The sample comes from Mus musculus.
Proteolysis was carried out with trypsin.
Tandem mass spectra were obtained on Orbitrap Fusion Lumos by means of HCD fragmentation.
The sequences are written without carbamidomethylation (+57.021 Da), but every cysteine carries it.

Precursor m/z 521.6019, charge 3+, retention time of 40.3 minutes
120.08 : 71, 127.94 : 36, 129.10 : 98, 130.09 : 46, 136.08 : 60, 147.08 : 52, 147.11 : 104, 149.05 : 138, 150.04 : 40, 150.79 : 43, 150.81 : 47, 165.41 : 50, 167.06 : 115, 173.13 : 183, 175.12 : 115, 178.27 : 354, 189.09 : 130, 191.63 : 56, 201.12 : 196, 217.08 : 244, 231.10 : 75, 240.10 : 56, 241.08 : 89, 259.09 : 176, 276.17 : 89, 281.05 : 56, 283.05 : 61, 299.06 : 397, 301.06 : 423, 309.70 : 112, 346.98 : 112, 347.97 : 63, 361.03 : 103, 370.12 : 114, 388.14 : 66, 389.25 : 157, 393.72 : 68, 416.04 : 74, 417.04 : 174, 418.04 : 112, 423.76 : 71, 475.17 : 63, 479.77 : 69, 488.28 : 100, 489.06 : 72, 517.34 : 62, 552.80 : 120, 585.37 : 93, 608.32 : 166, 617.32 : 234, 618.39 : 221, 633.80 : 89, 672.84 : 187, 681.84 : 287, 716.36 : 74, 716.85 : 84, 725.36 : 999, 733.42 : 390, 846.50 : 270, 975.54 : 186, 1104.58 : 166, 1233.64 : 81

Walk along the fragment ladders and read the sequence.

The neutral mass of the precursor (m/z 521.6019, 3+) is 1561.784 Da.

Series: y; read from: C-terminus; start: water plus a proton (19.018):
y1 175.12: +156.10 = R
y2 276.17: +101.05 = T
y3 389.25: +113.08 = L/I
y4 517.34: +128.09 = K
y5 618.39: +101.05 = T
y6 733.42: +115.03 = D
y7 846.50: +113.08 = L/I
y8 975.54: +129.04 = E
y9 1104.58: +129.04 = E
y10 1233.64: +129.06 = E
Interval from the last y ion to the full peptide (MH+): 329.15 = residues not identified by this step

Putting the steps together: <329.15>EEELDTKLTR. This is not a full sequence. Leu and Ile weigh the same, so both are written L.

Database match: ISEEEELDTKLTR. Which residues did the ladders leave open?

329.15 Da is ISE, whose residues add up to 329.159.
The peptide's calculated mass is 1561.784 Da.

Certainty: 99%
Explained peaks: 725.36 = y(12) 2+, 733.42 = y(6), 681.84 = y(11) 2+, 846.50 = y(7), 217.08 = internal-SE, 617.32 = y(10) 2+, 618.39 = y(5), 201.12 = b(2), 672.84 = y(11)-H2O 2+, 975.54 = y(8), 173.13 = a(2), 259.09 = internal-EE, 1104.58 = y(9), 608.32 = y(10)-H2O 2+, 389.25 = y(3), 189.09 = internal-SE-CO, 552.80 = y(9) 2+, 175.12 = y(1), 370.12 = internal-EEE-H2O, 309.70 = y(5) 2+, 488.28 = y(8) 2+, 276.17 = y(2), 241.08 = internal-EE-H2O, 716.85 = y(12)-NH3 2+, 1233.64 = y(10), 231.10 = internal-EE-CO, 423.76 = y(7) 2+, 479.77 = y(8)-NH3 2+, 388.14 = internal-EEE, 475.17 = internal-SEEE, 517.34 = y(4)